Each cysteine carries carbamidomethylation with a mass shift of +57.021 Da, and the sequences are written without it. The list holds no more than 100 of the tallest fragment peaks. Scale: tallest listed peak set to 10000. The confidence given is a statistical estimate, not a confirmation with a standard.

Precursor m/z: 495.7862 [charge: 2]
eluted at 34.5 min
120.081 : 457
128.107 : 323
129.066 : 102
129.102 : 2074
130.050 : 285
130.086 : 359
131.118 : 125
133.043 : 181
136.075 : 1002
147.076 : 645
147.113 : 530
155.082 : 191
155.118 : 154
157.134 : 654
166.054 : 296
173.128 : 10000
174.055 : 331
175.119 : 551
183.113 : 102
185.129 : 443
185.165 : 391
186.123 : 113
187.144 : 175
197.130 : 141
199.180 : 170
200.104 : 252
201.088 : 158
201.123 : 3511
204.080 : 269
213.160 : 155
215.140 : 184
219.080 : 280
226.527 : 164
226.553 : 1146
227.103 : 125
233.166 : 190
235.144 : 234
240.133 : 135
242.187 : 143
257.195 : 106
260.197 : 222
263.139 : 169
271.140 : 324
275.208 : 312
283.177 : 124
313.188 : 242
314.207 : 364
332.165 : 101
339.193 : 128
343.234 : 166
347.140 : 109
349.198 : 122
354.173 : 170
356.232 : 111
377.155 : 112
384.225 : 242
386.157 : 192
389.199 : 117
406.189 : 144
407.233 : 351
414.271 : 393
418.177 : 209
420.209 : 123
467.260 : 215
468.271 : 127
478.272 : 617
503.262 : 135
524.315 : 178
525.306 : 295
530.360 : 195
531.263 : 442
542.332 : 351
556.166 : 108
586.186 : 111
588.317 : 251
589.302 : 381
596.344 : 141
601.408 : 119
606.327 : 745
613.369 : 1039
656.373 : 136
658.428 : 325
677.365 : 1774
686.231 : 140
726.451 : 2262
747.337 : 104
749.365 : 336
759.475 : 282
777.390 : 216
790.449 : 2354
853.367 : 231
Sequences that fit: {"TVLAQAM(+15.99)IK": "near certain"}
Modified residues: oxidation on M7 | Error: -0.1 ppm | Bonds covered: 7 of 8 | Source protein: Chaperonin GroEL (groEL, H9U9J6) | Protein positions: 92-100 | Species: Fervidobacterium pennivorans | Measured neutral mass: 989.558 Da | Cleavage: one end was not made by the enzyme | Order not fixed by the main ion series: T1-V2
Labelled peaks:
  173.128 a2+
  201.123 b2+
  790.449 y7+
  726.451 y7-CH4SO+
  129.102 y1-H2O+
  677.365 y6+
  613.369 y6-CH4SO+
  606.327 y5+
  157.134 internal LA-CO
  478.272 y4+
  147.113 y1+
  185.129 internal LA
  414.271 y4-CH4SO+
  185.165 internal VL-CO
  589.302 y5-NH3+
  314.207 b3+
  130.086 y1-NH3+
  407.233 y3+
  542.332 y5-CH4SO+
  271.140 internal AQA
  219.080 internal AM(+15.99)
  200.104 internal AQ
  384.225 internal LAQA
  313.188 internal LAQ
  260.197 y2+
  418.177 internal AQAM(+15.99)
  343.234 y3-CH4SO+
  213.160 internal VL
  242.187 y2-H2O+
  347.140 internal QAM(+15.99)
  183.113 b2-H2O+
  332.165 internal AM(+15.99)I

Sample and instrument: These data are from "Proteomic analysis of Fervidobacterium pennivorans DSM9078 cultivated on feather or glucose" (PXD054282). The sample material stems from Fervidobacterium pennivorans DSM 9078. Sample conditions: strain: DSM 9078; genome: CP003260. Digested with trypsin. Note that the instrument was Orbitrap Exploris 480.